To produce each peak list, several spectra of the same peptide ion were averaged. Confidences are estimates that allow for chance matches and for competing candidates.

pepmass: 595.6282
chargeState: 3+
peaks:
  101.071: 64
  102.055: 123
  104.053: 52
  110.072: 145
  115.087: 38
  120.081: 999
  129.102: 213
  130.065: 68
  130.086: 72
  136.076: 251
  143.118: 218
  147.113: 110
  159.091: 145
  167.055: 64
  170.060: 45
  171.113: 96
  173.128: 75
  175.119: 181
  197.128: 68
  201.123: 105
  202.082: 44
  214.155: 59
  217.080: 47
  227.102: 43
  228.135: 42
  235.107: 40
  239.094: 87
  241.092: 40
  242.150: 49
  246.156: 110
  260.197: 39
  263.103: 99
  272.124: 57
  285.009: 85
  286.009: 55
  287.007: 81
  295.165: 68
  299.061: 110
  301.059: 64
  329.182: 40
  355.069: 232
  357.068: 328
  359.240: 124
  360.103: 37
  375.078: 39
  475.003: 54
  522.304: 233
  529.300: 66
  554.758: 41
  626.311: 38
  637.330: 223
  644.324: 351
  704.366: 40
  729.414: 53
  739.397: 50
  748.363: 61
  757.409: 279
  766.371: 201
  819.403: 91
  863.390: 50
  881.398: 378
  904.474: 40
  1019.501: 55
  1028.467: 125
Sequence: KAESIDIFDEDYLAR 0.99
Modifications: none | Explained intensity: 58% | Cleavages seen: 11 of 14
Peak labels: Imm-F = 120.08, y7 = 881.40, b6 = 644.32, b7 = 757.41, Imm-Y = 136.08, y4 = 522.30, y5 = 637.33, y6 = 766.37, y1 = 175.12, y8 = 1028.47, y3 = 359.24, Imm-E = 102.06, y2 = 246.16, int SI = 201.12, int FD = 263.10, int SI-CO = 173.13, b5 = 529.30, y6-H2O = 748.36, b9 = 1019.50, a7 = 729.41, y7-H2O = 863.39, b7-H2O = 739.40, int ES = 217.08, b8 = 904.47, int FD-CO = 235.11, b3 = 329.18, b6-H2O = 626.31, int DED = 360.10

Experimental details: Taxon: Escherichia coli. Fragmentation: HCD.